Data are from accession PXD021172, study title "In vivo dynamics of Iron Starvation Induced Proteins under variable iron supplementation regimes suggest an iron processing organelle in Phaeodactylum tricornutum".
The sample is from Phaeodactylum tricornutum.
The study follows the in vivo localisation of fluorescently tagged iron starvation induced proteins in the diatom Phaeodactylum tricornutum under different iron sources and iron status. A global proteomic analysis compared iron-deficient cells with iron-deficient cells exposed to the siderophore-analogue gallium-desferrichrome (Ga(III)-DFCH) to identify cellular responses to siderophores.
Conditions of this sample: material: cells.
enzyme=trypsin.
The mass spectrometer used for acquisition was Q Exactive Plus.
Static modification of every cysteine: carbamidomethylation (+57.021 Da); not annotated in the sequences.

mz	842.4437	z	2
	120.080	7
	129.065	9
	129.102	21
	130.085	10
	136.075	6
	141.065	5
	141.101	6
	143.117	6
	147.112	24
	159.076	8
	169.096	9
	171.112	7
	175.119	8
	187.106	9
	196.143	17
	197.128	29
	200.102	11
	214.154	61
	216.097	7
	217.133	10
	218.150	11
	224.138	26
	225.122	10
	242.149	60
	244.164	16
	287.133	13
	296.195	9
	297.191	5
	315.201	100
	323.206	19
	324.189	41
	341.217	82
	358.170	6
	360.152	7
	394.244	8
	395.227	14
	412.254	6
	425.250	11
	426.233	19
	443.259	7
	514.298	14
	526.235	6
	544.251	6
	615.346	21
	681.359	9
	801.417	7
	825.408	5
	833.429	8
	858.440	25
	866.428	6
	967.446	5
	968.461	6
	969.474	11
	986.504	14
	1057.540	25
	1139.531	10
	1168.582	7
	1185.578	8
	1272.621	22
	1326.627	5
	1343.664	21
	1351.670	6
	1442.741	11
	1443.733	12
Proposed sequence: QLVASQAQGWTAQPAK, 99%
Molecular formula: C74H118N22O23; Mass error: -0.7 ppm; Bond coverage: 14 of 15; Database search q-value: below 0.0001; Protein's organism: Phaeodactylum tricornutum; Precursor neutral mass: 1682.873 Da; Residues whose order the peaks leave open: Q1-L2
Ions assigned: 129.102 [y1-H2O]; 130.085 [y1-NH3]; 141.065 [internal-AS-H2O]; 141.101 [internal-PA-CO]; 143.117 [internal-VA-CO]; 147.112 [y1]; 159.076 [internal-AS]; 169.096 [internal-PA]; 171.112 [internal-VA]; 200.102 [internal-QA]; 214.154 [a2]; 216.097 [internal-SQ]; 218.150 [y2]; 224.138 [b2-H2O]; 225.122 [b2-NH3]; 242.149 [b2]; 287.133 [internal-ASQ]; 297.191 [y3-H2O]; 315.201 [y3]; 323.206 [b3-H2O]; 324.189 [b3-NH3]; 341.217 [b3]; 358.170 [internal-ASQA]; 394.244 [b4-H2O]; 395.227 [b4-NH3]; 412.254 [b4]; 425.250 [y4-H2O]; 426.233 [y4-NH3]; 443.259 [y4]; 514.298 [y5]; 615.346 [y6]; 681.359 [b7-NH3]; 801.417 [y7]; 833.429 [precursor-H2O^2]; 858.440 [y8]; 866.428 [b9-NH3]; 969.474 [y9-NH3]; 986.504 [y9]; 1057.540 [y10]; 1168.582 [y11-NH3]; 1185.578 [y11]; 1272.621 [y12]; 1326.627 [y13-NH3]; 1343.664 [y13]; 1351.670 [b13-H2O]; 1442.741 [y14]; 1443.733 [y14 iso1]